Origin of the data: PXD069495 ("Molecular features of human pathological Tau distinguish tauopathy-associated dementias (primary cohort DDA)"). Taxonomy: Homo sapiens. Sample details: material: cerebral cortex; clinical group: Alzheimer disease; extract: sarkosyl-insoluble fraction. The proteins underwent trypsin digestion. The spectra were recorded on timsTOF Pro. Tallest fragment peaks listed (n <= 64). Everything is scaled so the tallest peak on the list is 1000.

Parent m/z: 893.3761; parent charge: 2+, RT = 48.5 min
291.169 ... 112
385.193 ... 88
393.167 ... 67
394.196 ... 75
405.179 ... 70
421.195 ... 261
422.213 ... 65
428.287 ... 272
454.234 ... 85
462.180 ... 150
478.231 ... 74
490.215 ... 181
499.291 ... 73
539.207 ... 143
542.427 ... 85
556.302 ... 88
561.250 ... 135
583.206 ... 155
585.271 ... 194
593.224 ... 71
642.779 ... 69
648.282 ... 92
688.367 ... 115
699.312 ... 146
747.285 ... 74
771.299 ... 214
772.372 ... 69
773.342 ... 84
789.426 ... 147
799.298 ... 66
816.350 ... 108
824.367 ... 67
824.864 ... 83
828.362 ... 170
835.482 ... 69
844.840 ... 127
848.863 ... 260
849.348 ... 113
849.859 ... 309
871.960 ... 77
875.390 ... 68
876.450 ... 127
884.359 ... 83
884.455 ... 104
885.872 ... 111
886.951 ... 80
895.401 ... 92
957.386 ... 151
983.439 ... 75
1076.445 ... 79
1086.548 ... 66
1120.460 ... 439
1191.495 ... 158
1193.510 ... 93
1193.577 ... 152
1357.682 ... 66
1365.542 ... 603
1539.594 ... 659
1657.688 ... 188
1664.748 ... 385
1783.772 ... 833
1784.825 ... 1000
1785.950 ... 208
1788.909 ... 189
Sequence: VFC[Propionamide]C[Propionamide]AYEENMYGSK (very strong, 99%)
Modifications: propionamide on C3 and propionamide on C4
Elemental formula: C77H112N18O25S3
Theoretical neutral mass: 1784.7208 Da
Bond coverage: 10 of 13
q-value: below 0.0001
Source protein: Gamma-aminobutyric acid type B receptor subunit 2 (GABBR2, O75899)
Precursor neutral mass: 1784.738 Da
Peaks accounted for: 291.169 y3 | 421.195 b3 | 454.234 y4 | 585.271 y5 | 699.312 y6 | 828.362 y7 | 884.359 precursor-H2O²⁺ | 957.386 y8 | 1120.460 y9 | 1191.495 y10 | 1365.542 y11 | 1539.594 y12